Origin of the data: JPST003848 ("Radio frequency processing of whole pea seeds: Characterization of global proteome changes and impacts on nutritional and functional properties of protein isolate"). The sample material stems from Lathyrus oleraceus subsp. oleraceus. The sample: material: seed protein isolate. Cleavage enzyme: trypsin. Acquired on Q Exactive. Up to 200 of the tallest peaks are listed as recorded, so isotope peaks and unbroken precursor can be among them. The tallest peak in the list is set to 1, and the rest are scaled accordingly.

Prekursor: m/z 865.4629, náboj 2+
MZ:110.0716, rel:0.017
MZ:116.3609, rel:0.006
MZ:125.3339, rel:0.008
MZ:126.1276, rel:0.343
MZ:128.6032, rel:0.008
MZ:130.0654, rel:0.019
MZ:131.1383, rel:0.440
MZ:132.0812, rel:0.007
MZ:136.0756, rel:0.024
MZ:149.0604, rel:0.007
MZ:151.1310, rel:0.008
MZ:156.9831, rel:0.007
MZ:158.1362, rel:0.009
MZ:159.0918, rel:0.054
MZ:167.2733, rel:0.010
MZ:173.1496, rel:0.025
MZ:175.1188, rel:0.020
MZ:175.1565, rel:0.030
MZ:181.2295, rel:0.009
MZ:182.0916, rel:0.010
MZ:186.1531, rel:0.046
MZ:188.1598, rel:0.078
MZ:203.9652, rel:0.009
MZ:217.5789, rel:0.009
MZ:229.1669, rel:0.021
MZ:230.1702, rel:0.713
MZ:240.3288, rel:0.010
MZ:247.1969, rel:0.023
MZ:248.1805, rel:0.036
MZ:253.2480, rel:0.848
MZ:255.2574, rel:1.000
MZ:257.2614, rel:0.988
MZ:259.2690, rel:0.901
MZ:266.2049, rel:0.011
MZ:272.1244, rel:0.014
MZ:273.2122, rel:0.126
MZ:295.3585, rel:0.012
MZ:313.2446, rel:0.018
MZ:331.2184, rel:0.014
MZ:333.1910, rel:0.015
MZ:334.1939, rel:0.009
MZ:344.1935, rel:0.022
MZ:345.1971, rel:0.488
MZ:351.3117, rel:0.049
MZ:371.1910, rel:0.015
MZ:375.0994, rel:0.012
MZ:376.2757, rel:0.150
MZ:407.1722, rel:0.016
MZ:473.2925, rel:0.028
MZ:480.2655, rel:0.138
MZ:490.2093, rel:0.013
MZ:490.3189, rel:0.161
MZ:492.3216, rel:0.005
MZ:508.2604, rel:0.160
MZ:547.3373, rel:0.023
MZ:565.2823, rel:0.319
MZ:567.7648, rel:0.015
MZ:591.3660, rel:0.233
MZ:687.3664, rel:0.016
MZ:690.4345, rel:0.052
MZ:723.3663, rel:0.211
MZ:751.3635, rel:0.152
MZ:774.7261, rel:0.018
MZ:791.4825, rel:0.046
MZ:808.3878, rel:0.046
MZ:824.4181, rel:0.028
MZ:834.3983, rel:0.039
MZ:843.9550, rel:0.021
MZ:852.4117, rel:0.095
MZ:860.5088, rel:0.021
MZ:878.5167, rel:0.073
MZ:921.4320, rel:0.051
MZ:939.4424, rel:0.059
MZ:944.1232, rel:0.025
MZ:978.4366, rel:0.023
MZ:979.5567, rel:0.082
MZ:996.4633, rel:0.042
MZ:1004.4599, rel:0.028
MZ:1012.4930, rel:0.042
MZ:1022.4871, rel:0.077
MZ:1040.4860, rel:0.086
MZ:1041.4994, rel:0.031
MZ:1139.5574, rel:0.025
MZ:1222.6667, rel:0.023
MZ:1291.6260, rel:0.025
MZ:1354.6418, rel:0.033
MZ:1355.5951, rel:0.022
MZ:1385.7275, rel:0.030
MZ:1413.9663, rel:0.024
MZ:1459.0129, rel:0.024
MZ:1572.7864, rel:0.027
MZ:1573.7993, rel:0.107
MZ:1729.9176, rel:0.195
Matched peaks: {"376.28": "y1", "490.32": "y2", "591.37": "y3", "690.43": "y4", "791.48": "y5", "878.52": "y6", "979.56": "y7", "1222.67": "y9", "1385.73": "y10", "345.20": "b1", "508.26": "b2", "565.28": "b3", "751.36": "b4", "852.41": "b5", "939.44": "b6", "1040.49": "b7", "1139.56": "b8", "1354.64": "b10", "473.29": "y2-NH3", "860.51": "y6-H2O", "834.40": "b5-H2O", "921.43": "b6-H2O", "1022.49": "b7-H2O", "480.27": "a2", "723.37": "a4", "824.42": "a5", "1012.49": "a7", "1729.92": "prec", "407.17": "internal YGW", "136.08": "immonium Y", "159.09": "immonium W", "230.17": "cleaved tag", "126.13": "reporter", "131.14": "reporter"}
Likeliest peptide: (+229.16)-DYGWTSTVTNK(+229.16)
Estimated confidence: firm, 99%
Mods: a TMT 6/10/11-plex tag on the N-terminus and a TMT 6/10/11-plex tag on K11 | Monoisotopic mass: 1728.9088 Da | Mass error: +1.4 ppm | Explained intensity: 48% | Backbone bonds with an ion: 10 of 10 | Protein's organism: Pisum sativum | Neutral mass: 1728.911 Da | Cleavage: one end was not made by the enzyme | Order taken from the database: none